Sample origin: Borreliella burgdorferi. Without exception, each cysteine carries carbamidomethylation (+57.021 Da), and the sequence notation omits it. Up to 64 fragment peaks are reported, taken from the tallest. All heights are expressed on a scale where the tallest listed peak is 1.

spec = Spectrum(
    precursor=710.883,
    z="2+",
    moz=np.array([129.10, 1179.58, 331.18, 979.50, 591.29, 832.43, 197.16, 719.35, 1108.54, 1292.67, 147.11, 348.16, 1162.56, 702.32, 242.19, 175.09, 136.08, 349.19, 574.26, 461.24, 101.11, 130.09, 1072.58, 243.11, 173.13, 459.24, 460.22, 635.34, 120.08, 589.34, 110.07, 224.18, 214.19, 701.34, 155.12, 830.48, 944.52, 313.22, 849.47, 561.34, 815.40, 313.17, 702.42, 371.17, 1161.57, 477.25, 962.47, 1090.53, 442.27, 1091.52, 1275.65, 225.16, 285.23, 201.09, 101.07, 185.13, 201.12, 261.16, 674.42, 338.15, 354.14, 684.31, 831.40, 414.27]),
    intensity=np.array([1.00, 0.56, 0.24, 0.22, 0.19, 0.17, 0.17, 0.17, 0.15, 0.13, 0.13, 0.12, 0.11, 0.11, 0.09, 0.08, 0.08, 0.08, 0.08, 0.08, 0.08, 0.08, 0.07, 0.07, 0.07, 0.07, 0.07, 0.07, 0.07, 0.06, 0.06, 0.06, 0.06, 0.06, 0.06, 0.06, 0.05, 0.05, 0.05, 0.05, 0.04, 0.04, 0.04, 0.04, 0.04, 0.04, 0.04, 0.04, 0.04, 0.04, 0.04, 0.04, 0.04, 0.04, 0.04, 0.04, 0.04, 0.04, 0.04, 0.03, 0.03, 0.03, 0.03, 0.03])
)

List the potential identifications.
KIAEFIQNQW[Oxidation]K (secure, 99%)

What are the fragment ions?
- y1-H2O, 129.10
- y9, 1179.58
- y2-H2O, 331.18
- y7, 979.50
- y4, 591.29
- y6, 832.43
- y5, 719.35
- y8, 1108.54
- y10, 1292.67
- y1, 147.11
- internal-AEF, 348.16
- y9-NH3, 1162.56
- y5-NH3, 702.32
- b2, 242.19
- y2, 349.19
- y4-NH3, 574.26
- internal-IAEF, 461.24
- a1, 101.11
- y1-NH3, 130.09
- b9, 1072.58
- internal-QN, 243.11
- y3-H2O, 459.24
- y3-NH3, 460.22
- immonium F, 120.08
- b5, 589.34
- b2-H2O, 224.18
- a2, 214.19
- b7, 830.48
- b8, 944.52
- b3, 313.22
- a5, 561.34
- y6-NH3, 815.40
- b6, 702.42
- internal-QNQ, 371.17
- y9-H2O, 1161.57
- y3, 477.25
- y7-NH3, 962.47
- y8-H2O, 1090.53
- b4, 442.27
- y8-NH3, 1091.52
- y10-NH3, 1275.65
- b2-NH3, 225.16
- a3, 285.23
- internal-AE, 201.09
- immonium Q, 101.07
- internal-IA, 185.13
- internal-FI, 261.16
- a6, 674.42
- a4, 414.27

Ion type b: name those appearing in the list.
b2, b3, b4, b5, b6, b7, b8 and b9.

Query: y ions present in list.
y1, y2, y3, y4, y5, y6, y7, y8, y9 and y10.

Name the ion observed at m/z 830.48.
m/z 830.48 is assigned as b7, that is, the first 7 residues (KIAEFIQ), charge 1+.